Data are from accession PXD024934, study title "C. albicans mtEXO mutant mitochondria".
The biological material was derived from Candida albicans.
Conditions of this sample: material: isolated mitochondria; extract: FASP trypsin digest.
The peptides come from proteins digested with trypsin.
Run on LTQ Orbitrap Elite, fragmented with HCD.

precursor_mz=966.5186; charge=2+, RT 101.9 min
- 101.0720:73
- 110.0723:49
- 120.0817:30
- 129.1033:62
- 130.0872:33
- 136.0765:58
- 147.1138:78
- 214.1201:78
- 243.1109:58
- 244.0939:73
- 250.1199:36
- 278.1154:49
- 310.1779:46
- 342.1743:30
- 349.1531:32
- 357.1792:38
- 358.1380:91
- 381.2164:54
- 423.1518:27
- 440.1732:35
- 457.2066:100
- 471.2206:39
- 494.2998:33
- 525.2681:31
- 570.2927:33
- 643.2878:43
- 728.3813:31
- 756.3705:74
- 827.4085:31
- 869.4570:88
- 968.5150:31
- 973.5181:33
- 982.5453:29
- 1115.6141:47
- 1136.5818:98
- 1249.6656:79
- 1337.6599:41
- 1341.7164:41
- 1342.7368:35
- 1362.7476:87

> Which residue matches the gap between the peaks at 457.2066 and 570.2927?
The spacing comes out at 113.0861. That corresponds to leucine or isoleucine (L/I), residue mass 113.0841.

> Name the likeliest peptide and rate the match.
VNQDILLYDNHLIAYK
Confidence: high, 99%
Could also be: nothing close

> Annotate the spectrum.
101.07 -> Imm-Q, 110.07 -> Imm-H, 129.10 -> y1-H2O+, 130.09 -> y1-NH3+, 136.08 -> Imm-Y, 147.11 -> y1+, 214.12 -> b2+, 243.11 -> internal-NQ, 244.09 -> internal-QD, 310.18 -> y2+, 357.18 -> internal-QDI, 358.14 -> internal-NQD, 381.22 -> y3+, 457.21 -> b4+, 471.22 -> internal-NQDI, 494.30 -> y4+, 570.29 -> b5+, 973.52 -> y8+, 1136.58 -> y9+, 1249.67 -> y10+, 1362.75 -> y11+